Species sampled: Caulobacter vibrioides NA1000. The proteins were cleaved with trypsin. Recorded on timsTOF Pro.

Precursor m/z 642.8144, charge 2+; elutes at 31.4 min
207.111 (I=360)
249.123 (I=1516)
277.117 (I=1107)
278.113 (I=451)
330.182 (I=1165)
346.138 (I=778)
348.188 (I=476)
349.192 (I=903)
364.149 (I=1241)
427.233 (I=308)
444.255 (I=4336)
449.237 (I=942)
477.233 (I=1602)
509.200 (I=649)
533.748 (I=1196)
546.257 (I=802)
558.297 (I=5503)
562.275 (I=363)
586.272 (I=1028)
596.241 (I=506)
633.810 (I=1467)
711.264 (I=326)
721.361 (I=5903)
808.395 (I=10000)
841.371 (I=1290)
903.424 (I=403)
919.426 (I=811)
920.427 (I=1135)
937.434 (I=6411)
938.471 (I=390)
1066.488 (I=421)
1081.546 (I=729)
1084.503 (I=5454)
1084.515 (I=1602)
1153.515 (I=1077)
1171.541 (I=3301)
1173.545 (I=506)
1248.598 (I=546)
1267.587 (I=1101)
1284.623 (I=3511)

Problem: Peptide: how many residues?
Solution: 11 amino acid residues.

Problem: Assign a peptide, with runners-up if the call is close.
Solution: {"LSFESYNPATR": 0.99}

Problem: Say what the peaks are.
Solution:
y_4	444.255
y_5	558.297
y_6	721.361
y_7	808.395
y_8	937.434
y_9	1084.503
y_10	1171.541
y_10 2+	586.272
b_3	348.188
b_4	477.233
b_7	841.371
y_4-NH3	427.233
y_8-H2O	919.426
y_9-H2O	1066.488
y_9-H2O 2+	533.748
y_10-H2O	1153.515
b_3-H2O	330.182
b_5-H2O	546.257
a_4	449.237
precursor-H2O 2+	633.810
precursor	1284.623
int. FE-CO	249.123
int. FE	277.117
int. YN	278.113
int. SFE-H2O	346.138
int. SFE	364.149

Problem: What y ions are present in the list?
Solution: y4, y5, y6, y7, y8, y9 and y10.